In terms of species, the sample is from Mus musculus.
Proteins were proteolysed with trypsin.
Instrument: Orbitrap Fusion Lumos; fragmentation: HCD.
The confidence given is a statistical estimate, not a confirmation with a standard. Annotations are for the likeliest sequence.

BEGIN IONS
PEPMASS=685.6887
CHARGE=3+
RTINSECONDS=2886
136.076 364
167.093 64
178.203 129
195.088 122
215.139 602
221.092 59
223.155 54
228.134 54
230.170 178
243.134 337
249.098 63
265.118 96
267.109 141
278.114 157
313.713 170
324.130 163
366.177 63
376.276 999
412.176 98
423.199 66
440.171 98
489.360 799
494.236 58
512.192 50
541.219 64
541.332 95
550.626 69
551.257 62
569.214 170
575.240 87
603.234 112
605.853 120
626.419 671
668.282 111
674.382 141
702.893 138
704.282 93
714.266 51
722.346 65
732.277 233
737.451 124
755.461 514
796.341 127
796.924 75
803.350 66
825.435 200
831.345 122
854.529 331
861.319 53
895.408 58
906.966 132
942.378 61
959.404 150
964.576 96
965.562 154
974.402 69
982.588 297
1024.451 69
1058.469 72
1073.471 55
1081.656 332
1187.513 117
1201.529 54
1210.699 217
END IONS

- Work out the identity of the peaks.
  376.276 = y(1) +K(+229.16); 489.360 = y(2) +I; 626.419 = y(3) +H; 313.713 = y(3)(2+); 755.461 = y(4) +E; 854.529 = y(5) +V; 982.588 = y(6) +Q; 1081.656 = y(7) +V; 541.332 = y(7)(2+); 1210.699 = y(8) +E; 605.853 = y(8)(2+); 674.382 = y(9)(2+) +H; 702.893 = y(10)(2+) +G; 796.924 = y(12)(2+) +GM; 825.435 = y(13)(2+) +G; 550.626 = y(13)(3+); 906.966 = y(14)(2+) +Y; 243.134 = b(2) +LE; 974.402 = b(9); 1073.471 = b(10) +V; 1201.529 = b(11) +Q; 737.451 = y(4)-H2O; 964.576 = y(6)-H2O; 965.562 = y(6)-NH3; 215.139 = a(2); 167.093 = GH-CO internal; 195.088 = GH internal; 221.092 = YG internal; 228.134 = VQ internal; 249.098 = HE-H2O internal; 267.109 = HE internal; 278.114 = YGG internal; 324.130 = GHE internal; 366.177 = HEV internal; 423.199 = GHEV internal; 494.236 = HEVQ internal; 136.076 = imm. Y; 230.170 = cleaved tag

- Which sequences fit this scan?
  LEYGGMGHEVQVEHIK(+229.16) [0.99]